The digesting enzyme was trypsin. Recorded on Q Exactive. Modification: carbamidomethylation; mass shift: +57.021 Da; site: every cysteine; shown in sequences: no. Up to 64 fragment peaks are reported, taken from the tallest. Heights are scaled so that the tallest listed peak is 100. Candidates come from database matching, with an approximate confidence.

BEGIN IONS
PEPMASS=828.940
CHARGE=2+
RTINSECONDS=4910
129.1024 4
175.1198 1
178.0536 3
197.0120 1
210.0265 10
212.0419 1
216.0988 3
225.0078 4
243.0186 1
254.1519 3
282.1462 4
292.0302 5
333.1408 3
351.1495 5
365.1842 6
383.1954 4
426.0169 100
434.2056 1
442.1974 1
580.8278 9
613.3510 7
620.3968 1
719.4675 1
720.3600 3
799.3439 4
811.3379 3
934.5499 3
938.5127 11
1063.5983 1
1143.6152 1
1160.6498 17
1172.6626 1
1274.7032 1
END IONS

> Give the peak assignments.
175.12 -> y1, 254.15 -> a3, 282.15 -> b3, 365.18 -> b4-H2O, 383.20 -> b4, 442.20 -> int TNPE, 580.83 -> y10²⁺, 620.40 -> y5, 719.47 -> y6, 934.55 -> y8, 1063.60 -> y9, 1143.62 -> y10-NH3, 1160.65 -> y10, 1274.70 -> y11

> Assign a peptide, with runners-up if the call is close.
(-17.03)-QAVTNPENTVFAVKR
Assignment confidence: 99%
Next best: none in contention

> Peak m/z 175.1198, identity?
m/z 175.1198 is assigned as y1, that is, the last residue (R), charge 1+.

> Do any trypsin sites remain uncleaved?
1 missed, following K14.

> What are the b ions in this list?
b3 and b4.